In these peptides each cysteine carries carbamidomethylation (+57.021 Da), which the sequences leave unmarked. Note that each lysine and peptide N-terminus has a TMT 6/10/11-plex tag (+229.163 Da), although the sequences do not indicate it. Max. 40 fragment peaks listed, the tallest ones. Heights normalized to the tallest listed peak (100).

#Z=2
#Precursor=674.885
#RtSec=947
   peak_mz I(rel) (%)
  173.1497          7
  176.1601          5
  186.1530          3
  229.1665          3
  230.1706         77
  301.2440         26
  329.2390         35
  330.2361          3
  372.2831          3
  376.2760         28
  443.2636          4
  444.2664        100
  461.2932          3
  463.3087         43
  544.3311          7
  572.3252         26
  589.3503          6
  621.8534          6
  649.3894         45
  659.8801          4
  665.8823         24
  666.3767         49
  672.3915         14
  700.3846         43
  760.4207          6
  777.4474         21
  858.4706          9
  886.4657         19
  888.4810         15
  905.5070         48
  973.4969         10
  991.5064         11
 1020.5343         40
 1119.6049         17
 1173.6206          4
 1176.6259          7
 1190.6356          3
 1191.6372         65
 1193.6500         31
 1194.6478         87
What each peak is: y1 376.2760; y2 463.3087; y3 649.3894; y4 777.4474; y5 905.5070; y6 1020.5343; b1 329.2390; b2 444.2664; b3 572.3252; b4 700.3846; b5 886.4657; b6 973.4969; y4-17 760.4207; y5-17 888.4810; a1 301.2440; a3 544.3311; a4 672.3915; a5 858.4706; precursor-18^2 665.8823; precursor-17^2 666.3767; intact tag 230.1706
Peptide matches:
1. VDQQWSK | 99%
Chemical formula: C55[13C]8H99N13[15N]2O17
Monoisotopic mass: 1347.7552 Da
Explained intensity: 72%
Backbone bonds with an ion: 6 of 6
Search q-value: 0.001
Protein match: Pherophorin domain-containing protein (CHLRE_17g710300v5, A0A2K3CPL3)
Protein positions: 684-690
Protein's organism: Chlamydomonas reinhardtii
Neutral mass: 1347.755 Da
Order not fixed by the main ion series: none

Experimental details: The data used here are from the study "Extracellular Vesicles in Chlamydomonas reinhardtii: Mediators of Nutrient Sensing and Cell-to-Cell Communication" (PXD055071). Sample origin: Chlamydomonas reinhardtii. Experimental condition: material: extracellular vesicles from culture medium. Digestion protease: trypsin. Spectra were recorded on Orbitrap Fusion using HCD fragmentation.